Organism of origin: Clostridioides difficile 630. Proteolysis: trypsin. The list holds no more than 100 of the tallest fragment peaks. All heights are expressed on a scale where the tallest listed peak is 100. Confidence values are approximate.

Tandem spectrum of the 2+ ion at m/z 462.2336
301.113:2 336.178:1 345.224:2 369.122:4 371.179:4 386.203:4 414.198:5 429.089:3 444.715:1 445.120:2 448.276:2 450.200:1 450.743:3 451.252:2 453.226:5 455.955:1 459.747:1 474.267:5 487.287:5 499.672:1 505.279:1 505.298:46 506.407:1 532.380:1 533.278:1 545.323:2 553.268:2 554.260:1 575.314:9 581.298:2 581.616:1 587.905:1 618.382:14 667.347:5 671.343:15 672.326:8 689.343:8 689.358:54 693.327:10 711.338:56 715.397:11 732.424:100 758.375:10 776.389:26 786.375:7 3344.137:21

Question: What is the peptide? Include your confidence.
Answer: FSNTEAVR
P(correct): 99%
Next best: none

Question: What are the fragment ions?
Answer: y3+ 345.224 | y4+ 474.267 | y5+ 575.314 | y6+ 689.358 | y7+ 776.389 | b4+ 450.200 | y6-H2O+ 671.343 | y6-NH3+ 672.326 | y6-H2O++ 336.178 | y7-H2O+ 758.375 | p-H2O++ 453.226

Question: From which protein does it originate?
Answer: Carbamoyl phosphate synthase small chain (carA, Q181J1), residues 147 to 154.

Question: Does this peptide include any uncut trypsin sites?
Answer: No.

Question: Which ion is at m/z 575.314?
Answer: m/z 575.314 = y5+; the last 5 residues (TEAVR), charge 1+.